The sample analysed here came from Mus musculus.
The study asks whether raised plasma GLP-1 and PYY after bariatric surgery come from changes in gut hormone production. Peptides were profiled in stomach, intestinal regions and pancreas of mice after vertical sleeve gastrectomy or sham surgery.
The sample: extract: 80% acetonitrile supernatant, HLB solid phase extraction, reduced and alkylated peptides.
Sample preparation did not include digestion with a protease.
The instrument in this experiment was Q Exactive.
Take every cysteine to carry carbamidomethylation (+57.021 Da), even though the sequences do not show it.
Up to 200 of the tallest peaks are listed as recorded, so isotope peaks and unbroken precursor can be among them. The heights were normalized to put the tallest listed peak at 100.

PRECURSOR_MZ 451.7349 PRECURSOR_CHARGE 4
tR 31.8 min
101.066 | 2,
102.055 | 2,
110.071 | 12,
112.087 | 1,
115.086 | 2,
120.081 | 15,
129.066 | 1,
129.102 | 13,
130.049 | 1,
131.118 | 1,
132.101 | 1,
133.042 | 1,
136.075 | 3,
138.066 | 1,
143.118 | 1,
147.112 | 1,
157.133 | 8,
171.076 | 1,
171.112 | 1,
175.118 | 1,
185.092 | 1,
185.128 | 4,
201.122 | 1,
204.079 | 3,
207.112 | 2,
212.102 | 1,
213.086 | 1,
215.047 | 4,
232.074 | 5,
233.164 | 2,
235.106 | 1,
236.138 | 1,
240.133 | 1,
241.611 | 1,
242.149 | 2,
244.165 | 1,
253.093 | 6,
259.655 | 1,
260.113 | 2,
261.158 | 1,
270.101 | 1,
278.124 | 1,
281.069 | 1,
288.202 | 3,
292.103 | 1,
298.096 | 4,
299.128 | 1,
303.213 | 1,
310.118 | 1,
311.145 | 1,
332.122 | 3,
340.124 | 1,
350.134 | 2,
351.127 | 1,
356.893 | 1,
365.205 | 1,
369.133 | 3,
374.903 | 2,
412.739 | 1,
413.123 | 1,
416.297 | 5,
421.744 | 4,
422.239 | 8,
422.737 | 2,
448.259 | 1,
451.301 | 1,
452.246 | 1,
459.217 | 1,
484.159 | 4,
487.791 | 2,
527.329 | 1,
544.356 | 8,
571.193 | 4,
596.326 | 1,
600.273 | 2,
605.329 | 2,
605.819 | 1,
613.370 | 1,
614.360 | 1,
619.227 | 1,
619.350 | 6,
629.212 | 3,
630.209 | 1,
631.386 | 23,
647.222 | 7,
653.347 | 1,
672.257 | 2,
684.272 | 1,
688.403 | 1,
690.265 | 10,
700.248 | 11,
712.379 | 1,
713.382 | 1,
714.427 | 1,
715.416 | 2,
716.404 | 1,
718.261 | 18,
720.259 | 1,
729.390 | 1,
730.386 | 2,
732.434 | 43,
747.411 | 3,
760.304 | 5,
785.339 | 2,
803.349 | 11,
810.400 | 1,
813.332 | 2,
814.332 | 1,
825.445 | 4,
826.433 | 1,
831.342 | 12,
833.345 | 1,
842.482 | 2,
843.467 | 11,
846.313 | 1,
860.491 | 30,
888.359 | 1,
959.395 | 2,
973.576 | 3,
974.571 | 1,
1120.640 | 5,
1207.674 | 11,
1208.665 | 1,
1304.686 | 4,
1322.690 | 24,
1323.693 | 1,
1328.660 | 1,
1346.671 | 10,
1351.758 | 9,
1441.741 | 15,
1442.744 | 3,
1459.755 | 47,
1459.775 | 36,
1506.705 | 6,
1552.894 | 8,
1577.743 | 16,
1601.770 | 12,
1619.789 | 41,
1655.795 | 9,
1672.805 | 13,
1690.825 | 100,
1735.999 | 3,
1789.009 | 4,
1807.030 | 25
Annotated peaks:
  132.10 y_1 +I
  288.20 y_2 +R
  416.30 y_3 +K
  544.36 y_4 +Q
  631.39 y_5 +S
  732.43 y_6 +T
  860.49 y_7 +Q
  973.58 y_8 +I
  1120.64 y_9 +F
  1207.67 y_10 +S
  1322.69 y_11 +D
  1459.76 y_12 +H
  730.39 y_12^2+
  1619.79 y_13 +C
  810.40 y_13^2+
  1690.83 y_14 +A
  185.13 b_2 +IA
  241.61 b_4^2+ +CH
  299.13 b_5^2+ +D
  684.27 b_6 +S
  831.34 b_7 +F
  1672.81 b_14
  527.33 y_4-NH3
  613.37 y_5-H2O
  614.36 y_5-NH3
  714.43 y_6-H2O
  842.48 y_7-H2O
  843.47 y_7-NH3
  421.74 y_7-H2O^2+
  422.24 y_7-NH3^2+
  1304.69 y_11-H2O
  653.35 y_11-NH3^2+
  1441.74 y_12-H2O
  1601.77 y_13-H2O
  813.33 b_7-H2O
  1655.80 b_14-NH3
  157.13 a_2
  803.35 a_7
  204.08 int(AC-CO)
  207.11 int(SF-CO)
  232.07 int(AC)
  233.16 int(FI-CO)
  235.11 int(SF)
  242.15 int(IQ)
  253.09 int(HD)
  261.16 int(FI)
  270.10 int(CH-CO)
  298.10 int(CH)
  332.12 int(DSF-H2O)
  340.12 int(HDS)
  350.13 int(DSF)
  369.13 int(ACH)
  413.12 int(CHD)
  484.16 int(ACHD)
  110.07 H immonium
  112.09 R-NH3 immonium
  120.08 F immonium
  133.04 C(cam) immonium
  422.74 y_7-NH3^2+ 13C
  814.33 b_7-H2O 13C
  974.57 y_8 13C
  1323.69 y_11 13C
  1442.74 y_12-H2O 13C
Hits:
  IACHDSFIQTSQKRI, 0.99
PTMs: only the fixed ones
Precursor error: +0.4 ppm
Matched intensity: 67%
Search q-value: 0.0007
Protein: Protein S100-A11 (S100a11, P50543)
Taxon: Mus musculus